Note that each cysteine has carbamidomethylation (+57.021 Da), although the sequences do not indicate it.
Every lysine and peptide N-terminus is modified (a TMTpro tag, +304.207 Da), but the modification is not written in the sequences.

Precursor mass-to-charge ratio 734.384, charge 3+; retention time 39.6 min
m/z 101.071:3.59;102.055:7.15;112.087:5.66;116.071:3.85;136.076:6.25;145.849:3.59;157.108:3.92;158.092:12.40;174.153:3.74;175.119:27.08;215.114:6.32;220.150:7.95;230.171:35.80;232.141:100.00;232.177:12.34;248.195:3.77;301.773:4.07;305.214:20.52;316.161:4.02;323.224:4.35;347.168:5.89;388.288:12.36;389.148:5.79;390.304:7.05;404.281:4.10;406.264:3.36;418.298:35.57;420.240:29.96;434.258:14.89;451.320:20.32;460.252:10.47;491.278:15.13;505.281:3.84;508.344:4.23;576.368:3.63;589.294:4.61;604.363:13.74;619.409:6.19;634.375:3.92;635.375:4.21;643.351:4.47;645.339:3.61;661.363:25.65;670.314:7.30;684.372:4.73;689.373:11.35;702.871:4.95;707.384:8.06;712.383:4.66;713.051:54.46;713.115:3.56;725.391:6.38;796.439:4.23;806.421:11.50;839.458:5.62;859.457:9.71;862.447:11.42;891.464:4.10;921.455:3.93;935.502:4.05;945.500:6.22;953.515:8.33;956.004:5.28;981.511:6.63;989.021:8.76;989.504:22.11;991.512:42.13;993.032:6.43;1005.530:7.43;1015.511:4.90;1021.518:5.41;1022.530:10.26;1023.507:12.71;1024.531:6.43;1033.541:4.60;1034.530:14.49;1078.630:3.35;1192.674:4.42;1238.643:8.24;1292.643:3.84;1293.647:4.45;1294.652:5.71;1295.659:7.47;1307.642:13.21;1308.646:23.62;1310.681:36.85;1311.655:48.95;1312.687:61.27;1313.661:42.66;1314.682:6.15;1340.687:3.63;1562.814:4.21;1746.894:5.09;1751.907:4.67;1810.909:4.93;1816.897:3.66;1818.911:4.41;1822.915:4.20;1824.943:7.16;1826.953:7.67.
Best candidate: DAIEEM(+15.99)NGKELDGR
Chance of being right: 0.99
Mods: oxidation on M6 | Calculated mass: 2200.1291 Da | Backbone bonds with an ion: 9 of 13 | Precursor neutral mass: 2200.130 Da | Stretches of unproven order: M6-K9
Peaks accounted for:
mz,ion
102.055,immonium E
112.087,immonium R-NH3
157.108,y1-H2O
158.092,y1-NH3
175.119,y1
215.114,y2-NH3
232.141,y2
305.214,cleaved tag
347.168,y3
420.240,b1
460.252,y4
491.278,b2
576.368,a3
589.294,y5
604.363,b3
713.051,precursor-CH4SO+++
862.447,b5
Looks chimeric with: ELSGDQSLTGR (2+), giving b3 634.375, y6 661.363, b5 806.421, b7 1021.518

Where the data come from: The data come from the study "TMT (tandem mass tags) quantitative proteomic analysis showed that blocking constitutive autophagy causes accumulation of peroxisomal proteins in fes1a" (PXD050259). Sample source (organism): Arabidopsis thaliana. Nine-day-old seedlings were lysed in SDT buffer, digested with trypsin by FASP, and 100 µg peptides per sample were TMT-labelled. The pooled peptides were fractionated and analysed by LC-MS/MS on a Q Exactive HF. Conditions of this sample: material: seedlings; medium: MS solid medium. Proteolytic enzyme: trypsin. MS/MS on Q Exactive HF, fragmentation by HCD.